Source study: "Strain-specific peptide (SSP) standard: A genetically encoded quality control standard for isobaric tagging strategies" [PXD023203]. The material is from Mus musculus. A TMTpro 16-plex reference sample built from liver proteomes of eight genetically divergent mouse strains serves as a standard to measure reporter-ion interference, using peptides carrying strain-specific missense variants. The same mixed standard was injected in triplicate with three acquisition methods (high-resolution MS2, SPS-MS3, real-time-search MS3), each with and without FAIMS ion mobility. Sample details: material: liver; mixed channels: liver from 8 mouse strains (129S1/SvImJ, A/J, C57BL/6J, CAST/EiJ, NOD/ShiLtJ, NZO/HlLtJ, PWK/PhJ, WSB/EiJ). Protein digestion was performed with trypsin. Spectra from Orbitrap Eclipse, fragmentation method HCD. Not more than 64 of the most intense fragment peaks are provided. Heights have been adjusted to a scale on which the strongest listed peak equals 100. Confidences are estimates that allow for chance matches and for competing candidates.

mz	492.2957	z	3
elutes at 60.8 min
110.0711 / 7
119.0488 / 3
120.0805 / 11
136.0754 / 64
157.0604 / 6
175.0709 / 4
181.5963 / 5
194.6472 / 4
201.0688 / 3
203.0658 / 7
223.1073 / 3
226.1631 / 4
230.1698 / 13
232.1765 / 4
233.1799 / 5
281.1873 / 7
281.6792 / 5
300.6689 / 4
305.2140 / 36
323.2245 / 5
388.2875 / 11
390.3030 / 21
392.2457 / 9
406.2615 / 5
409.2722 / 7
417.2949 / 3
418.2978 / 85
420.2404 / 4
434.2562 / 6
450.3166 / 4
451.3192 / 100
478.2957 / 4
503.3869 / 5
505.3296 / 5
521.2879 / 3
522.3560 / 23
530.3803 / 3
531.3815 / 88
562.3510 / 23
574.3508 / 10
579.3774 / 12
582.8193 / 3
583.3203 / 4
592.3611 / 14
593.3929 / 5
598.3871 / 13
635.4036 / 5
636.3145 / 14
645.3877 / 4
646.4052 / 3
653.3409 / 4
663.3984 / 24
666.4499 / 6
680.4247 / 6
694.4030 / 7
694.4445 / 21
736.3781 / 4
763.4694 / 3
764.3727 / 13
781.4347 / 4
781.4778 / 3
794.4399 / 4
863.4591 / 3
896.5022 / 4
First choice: (+304.21)-ILYSDQK(+304.21)
Confidence: 98%
Mods: a TMTpro tag on the N-terminus and a TMTpro tag on K7 | Chemical formula: C55[13C]14H113N11[15N]4O19 | Monoisotopic mass: 1473.8688 Da | Precursor error: -2.4 ppm | Share of listed intensity explained: 63% | Backbone bonds with an ion: 6 of 6 | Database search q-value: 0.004 | Observed mass: 1473.865 Da
Annotation: 136.0754 (immonium Y); 175.0709 (internal SD-CO); 203.0658 (internal SD); 226.1631 (y1^2); 281.6792 (y2-NH3^2); 305.2140 (cleaved tag); 390.3030 (a1); 418.2978 (b1); 451.3192 (y1); 503.3869 (a2); 531.3815 (b2); 562.3510 (y2-NH3); 579.3774 (y2); 666.4499 (a3); 694.4030 (y3); 694.4445 (b3); 763.4694 (b4-H2O); 781.4347 (y4); 781.4778 (b4); 896.5022 (b5)